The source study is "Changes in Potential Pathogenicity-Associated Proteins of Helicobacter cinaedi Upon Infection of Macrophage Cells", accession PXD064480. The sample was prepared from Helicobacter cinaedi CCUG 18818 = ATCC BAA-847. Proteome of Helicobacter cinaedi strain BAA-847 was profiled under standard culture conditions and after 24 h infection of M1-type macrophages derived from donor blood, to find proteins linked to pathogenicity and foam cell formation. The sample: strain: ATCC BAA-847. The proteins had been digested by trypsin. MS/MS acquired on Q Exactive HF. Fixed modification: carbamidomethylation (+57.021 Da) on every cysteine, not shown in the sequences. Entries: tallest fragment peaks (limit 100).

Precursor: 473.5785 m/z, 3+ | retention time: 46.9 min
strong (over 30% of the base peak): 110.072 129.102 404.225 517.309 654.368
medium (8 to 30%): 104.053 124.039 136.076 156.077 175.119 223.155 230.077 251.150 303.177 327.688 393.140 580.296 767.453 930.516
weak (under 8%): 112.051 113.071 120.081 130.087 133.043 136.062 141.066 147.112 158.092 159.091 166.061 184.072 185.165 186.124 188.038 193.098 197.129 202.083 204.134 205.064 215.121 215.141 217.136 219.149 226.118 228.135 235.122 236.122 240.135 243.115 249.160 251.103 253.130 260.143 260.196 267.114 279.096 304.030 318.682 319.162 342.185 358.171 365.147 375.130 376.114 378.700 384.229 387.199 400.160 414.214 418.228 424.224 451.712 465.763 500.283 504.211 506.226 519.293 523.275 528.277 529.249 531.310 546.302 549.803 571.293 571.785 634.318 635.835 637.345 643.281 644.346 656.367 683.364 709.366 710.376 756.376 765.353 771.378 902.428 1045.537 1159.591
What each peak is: 175.119 -> y1 +R, 303.177 -> y3 +GA, 404.225 -> y4 +T, 517.309 -> y5 +I, 654.368 -> y6 +H, 327.688 -> y6++, 767.453 -> y7 +I, 384.229 -> y7++, 930.516 -> y8 +Y, 465.763 -> y8++, 1045.537 -> y9 +D, 523.275 -> y9++, 1159.591 -> y10 +N, 580.296 -> y10++, 644.346 -> y11++ +K, 260.143 -> b2 +MK, 765.353 -> b6, 902.428 -> b7 +H, 451.712 -> b7++, 158.092 -> y1-NH3, 387.199 -> y4-NH3, 500.283 -> y5-NH3, 637.345 -> y6-NH3, 318.682 -> y6-H2O++, 571.293 -> y10-H2O++, 571.785 -> y10-NH3++, 635.835 -> y11-NH3++, 243.115 -> b2-NH3, 197.129 -> int. IT-H2O, 202.083 -> int. ND-CO, 215.141 -> int. IT, 223.155 -> int. IH-CO, 230.077 -> int. ND, 251.103 -> int. DY-CO, 251.150 -> int. IH, 279.096 -> int. DY, 358.171 -> int. KND, 393.140 -> int. NDY, 414.214 -> int. YIH, 506.226 -> int. NDYI, 104.053 -> imm. M, 110.072 -> imm. H, 136.076 -> imm. Y
Candidates: {"MKNDYIHITGAR": "high"}
Molecular formula: C61H99N19O18S | Mass error: +0.0 ppm | Share of listed intensity explained: 62% | Cleavages seen: 10 of 11 | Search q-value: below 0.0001 | Species: Helicobacter cinaedi | Measured neutral mass: 1417.714 Da | Stretches of unproven order: G10-A11